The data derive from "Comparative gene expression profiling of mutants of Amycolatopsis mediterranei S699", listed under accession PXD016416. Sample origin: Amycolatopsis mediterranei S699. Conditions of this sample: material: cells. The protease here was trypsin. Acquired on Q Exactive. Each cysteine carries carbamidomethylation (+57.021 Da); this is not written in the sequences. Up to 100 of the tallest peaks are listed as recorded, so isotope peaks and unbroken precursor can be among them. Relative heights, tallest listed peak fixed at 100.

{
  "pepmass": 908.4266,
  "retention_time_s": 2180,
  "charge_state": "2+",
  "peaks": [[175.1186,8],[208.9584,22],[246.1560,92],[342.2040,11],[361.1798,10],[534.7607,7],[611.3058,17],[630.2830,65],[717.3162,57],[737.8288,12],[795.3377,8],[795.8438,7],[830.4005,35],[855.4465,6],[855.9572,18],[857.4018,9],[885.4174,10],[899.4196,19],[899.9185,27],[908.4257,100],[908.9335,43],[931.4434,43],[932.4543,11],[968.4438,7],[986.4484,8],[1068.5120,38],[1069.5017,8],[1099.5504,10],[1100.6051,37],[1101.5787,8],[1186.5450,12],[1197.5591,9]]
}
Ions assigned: parent++ 908.4257, y(2) 246.1560, y(6) 630.2830, y(7) 717.3162, parent++ isotope 908.9335, y(9) 931.4434, y(10) 1068.5120, y(8) 830.4005, parent-NH3++ 899.9185, parent-H2O++ 899.4196, y(13)++ 737.8288, b(3) 342.2040, y(9) isotope 932.4543, y(3) 361.1798, b(7) 885.4174, b(9) 1099.5504, y(11) 1197.5591, y(1) 175.1186, y(14)++ 795.3377, b(8) 986.4484, b(8)-H2O 968.4438, y(14)++ isotope 795.8438, y(10)++ 534.7607
Peptide: LLDYNEHTLSPGDDAR
Certainty: 0.99
Modified residues: none; Monoisotopic mass: 1814.8435 Da; Precursor error: -2.7 ppm; Backbone bonds with an ion: 11 of 15; Protein's organism: Amycolatopsis mediterranei; Residues the ladder does not order: Y4-N5, P11-D13